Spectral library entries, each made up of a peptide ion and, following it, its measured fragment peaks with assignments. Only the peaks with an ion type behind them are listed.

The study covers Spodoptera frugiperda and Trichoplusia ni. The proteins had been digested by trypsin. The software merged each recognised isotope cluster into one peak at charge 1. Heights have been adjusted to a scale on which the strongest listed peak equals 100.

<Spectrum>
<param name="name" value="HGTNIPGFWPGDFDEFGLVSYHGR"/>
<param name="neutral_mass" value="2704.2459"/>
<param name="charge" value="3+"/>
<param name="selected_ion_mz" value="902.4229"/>
<mz>110.072 120.081 136.076 159.092 175.119 195.089 232.140 270.109 302.150 318.180 369.200 410.178 495.268 506.238 523.261 532.267 619.295 659.326 677.339 718.364 806.390 824.403 831.441 888.467 982.488 1010.483 1035.541 1087.489 1164.579 1279.605 1426.677 1695.777</mz>
<intensity>36 100 32 67 37 19 35 28 15 9 14 15 26 7 59 11 59 7 16 34 7 42 10 57 18 39 33 8 27 21 9 59</intensity>
<annotation>"imm. H" "imm. F" "imm. Y" "imm. W" "y1" "b2" "y2" "internal PGD" "b6-NH3++" "internal FGL" "y3" "b4" "a5" "b5-NH3" "b5" "y4" "y5" "b7-H2O" "b7" "y6" "b8-H2O" "b8" "y7" "y8" "a9" "b9" "y9" "b20++" "b11" "b12" "b13" "y15"</annotation>
</Spectrum>
Confidence: 0.99

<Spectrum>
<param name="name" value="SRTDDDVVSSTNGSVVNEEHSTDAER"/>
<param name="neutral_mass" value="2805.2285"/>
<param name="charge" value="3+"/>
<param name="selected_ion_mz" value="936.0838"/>
<mz>110.072 172.072 175.119 187.108 214.118 216.098 227.114 244.093 267.109 304.161 375.199 460.217 472.708 490.227 528.228 575.242 591.273 658.790 678.305 690.268 693.313 789.337 797.353 815.364 860.411 888.405 926.394 944.405 957.426 975.437 1044.460 1055.441 1056.437 1062.468 1073.448 1145.506 1163.517 1169.486 1170.468 1187.493 1269.529 1277.557 1286.559 1334.580 1385.627 1403.597 1421.615 1472.664 1492.694 1520.684 1529.678 1619.752 1643.726 1744.757 1991.894 2100.931 2111.892 2128.932 2432.052 2806.226</mz>
<intensity>18 4 30 4 4 5 6 5 4 4 54 12 3 7 5 26 16 3 58 50 6 60 6 76 11 85 14 36 15 37 12 5 5 14 32 16 12 4 18 100 5 11 90 32 8 34 15 8 13 16 18 4 7 3 4 3 6 3 10 70</intensity>
<annotation>"imm. H" "internal NG" "y1" "internal VS" "internal VN" "internal TN" "b2-NH3" "internal NE" "internal EH" "y2" "y3" "b4" "y8++" "y4" "y9-H2O++" "b5" "y5" "b13-H2O++" "y6" "b6" "y12++" "b7" "y7-H2O" "y7" "a8" "b8" "y8-H2O" "y8" "b9-H2O" "b9" "b10-H2O" "y9-H2O" "y9-H2O isotope" "b10" "y9" "b11-H2O" "b11" "y10-H2O" "y10-NH3" "y10" "y11-NH3" "b12" "y11" "b13" "y12" "b14-H2O" "b14" "y13" "a15" "b15" "y14" "b16" "y15" "y16" "b19" "a20" "b20-NH3" "b20" "b23" "precursor"</annotation>
</Spectrum>
Confidence: 0.99

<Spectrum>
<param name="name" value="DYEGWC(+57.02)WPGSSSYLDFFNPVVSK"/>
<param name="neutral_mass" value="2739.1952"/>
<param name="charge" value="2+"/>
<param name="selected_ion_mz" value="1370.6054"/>
<mz>129.102 130.086 133.043 136.076 147.113 155.082 159.092 169.133 197.129 212.102 216.114 216.134 234.145 244.108 251.103 261.088 262.121 279.097 293.112 296.198 311.174 319.123 333.213 347.115 350.135 355.142 373.150 383.229 404.138 408.142 465.164 529.334 623.243 643.375 651.238 783.277 790.445 811.273 937.510 1743.865</mz>
<intensity>9 7 12 30 7 9 61 11 34 7 7 10 44 27 64 7 8 54 13 12 12 32 54 31 24 12 9 7 24 28 41 100 25 33 33 10 8 13 11 79</intensity>
<annotation>"y1-H2O" "y1-NH3" "imm. C(cam)" "imm. Y" "y1" "internal PG" "imm. W" "internal PV-CO" "internal PV" "internal NP" "internal GW-CO" "y2-H2O" "y2" "internal GW" "a2" "b2-H2O" "internal FN" "b2" "internal YE" "internal PVV" "internal NPV" "internal GSSS" "y3" "internal WC(+57.02)" "internal YEG" "internal EGW-H2O" "internal EGW" "internal PVVS" "internal GWC(+57.02)" "b3" "b4" "y5" "a5" "y6" "b5" "a6" "y7" "b6" "y8" "y16"</annotation>
</Spectrum>
Confidence: 0.99

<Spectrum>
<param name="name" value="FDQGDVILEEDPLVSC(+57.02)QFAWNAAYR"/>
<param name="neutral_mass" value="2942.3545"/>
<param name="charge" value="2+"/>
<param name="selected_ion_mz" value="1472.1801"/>
<mz>120.081 136.076 158.093 175.119 183.150 211.144 213.160 227.176 235.108 243.134 244.093 259.092 263.102 272.124 301.114 310.214 321.154 328.188 338.181 385.208 391.158 400.183 409.220 416.140 448.183 480.257 545.194 563.209 577.277 594.303 634.285 644.268 645.255 662.274 747.370 757.350 775.365 780.378 851.414 888.452 998.482 1126.542 1286.578 1373.607 1664.787 1682.811 1797.839 1926.892 1927.876 2055.934 2168.988 2170.006</mz>
<intensity>11 2 3 18 1 5 4 1 5 5 7 3 5 10 14 3 1 1 8 8 7 8 11 15 3 10 12 14 2 18 8 6 5 13 2 6 11 17 10 1 14 6 11 71 2 100 5 4 5 3 3 7</intensity>
<annotation>"imm. F" "imm. Y" "y1-NH3" "y1" "internal PL-CO" "internal PL" "internal VI" "internal IL" "a2" "internal LE" "internal DQ" "internal EE" "b2" "internal GDV" "internal DQG" "internal PLV" "y2-NH3" "internal DVI" "y2" "internal GDVI" "b3" "internal QGDV" "y3" "internal DQGD" "b4" "y4" "b5-H2O" "b5" "y5-NH3" "y5" "a6" "b6-H2O" "b6-NH3" "b6" "a7" "b7-H2O" "b7" "y6" "y7" "b8" "y8" "y9" "y10" "y11" "y14-H2O" "y14" "y15" "y16" "b17-H2O" "y17" "y18" "y18 isotope"</annotation>
</Spectrum>
Confidence: 0.99

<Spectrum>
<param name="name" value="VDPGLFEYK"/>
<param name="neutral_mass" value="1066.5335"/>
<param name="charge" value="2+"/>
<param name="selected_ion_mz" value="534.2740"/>
<mz>120.081 127.087 129.102 130.086 136.076 143.118 147.113 155.082 171.113 185.092 187.108 213.086 215.103 233.165 249.124 261.159 268.166 270.107 277.118 292.165 310.176 318.180 390.203 415.234 421.209 439.219 447.225 544.276 586.287 699.370 707.338 756.393 835.433 853.446</mz>
<intensity>100 5 19 12 8 5 22 20 1 3 20 2 13 3 1 5 16 4 11 3 30 3 2 5 7 5 4 11 13 7 3 32 1 42</intensity>
<annotation>"imm. F" "internal PG-CO" "y1-H2O" "y1-NH3" "imm. Y" "internal GL-CO" "y1" "internal PG" "internal GL" "internal DP-CO" "a2" "internal DP" "b2" "internal LF-CO" "internal FE-CO" "internal LF" "internal PGL" "internal DPG" "internal FE" "y2-H2O" "y2" "internal GLF" "internal LFE" "internal PGLF" "y3-H2O" "y3" "internal GLFE" "internal PGLFE" "y4" "y5" "internal PGLFEY" "y6" "y7-H2O" "y7"</annotation>
</Spectrum>
Confidence: 0.99

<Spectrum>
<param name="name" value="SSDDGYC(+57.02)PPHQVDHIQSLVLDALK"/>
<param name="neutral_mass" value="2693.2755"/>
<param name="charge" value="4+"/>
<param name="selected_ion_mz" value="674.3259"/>
<mz>110.071 129.102 130.086 133.043 136.076 147.076 147.113 157.061 175.071 260.196 272.087 288.083 311.171 318.092 329.182 331.233 336.118 446.259 451.146 460.229 559.352 658.414 858.523 969.564 986.589 1099.679 1812.998 1910.047 2070.076</mz>
<intensity>53 38 31 39 67 85 53 37 65 16 21 27 9 13 28 25 8 12 10 7 12 9 23 10 20 7 29 100 20</intensity>
<annotation>"imm. H" "y1-H2O" "y1-NH3" "imm. C(cam)" "imm. Y" "a2" "y1" "b2-H2O" "b2" "y2" "b3-H2O" "internal DDG" "internal IQS-H2O" "internal SDD" "internal IQS" "y3" "internal DGY" "y4" "internal DDGY" "internal PPHQ" "y5" "y6" "y8" "y9-NH3" "y9" "y10" "y16" "y17" "y18"</annotation>
</Spectrum>
Confidence: 0.99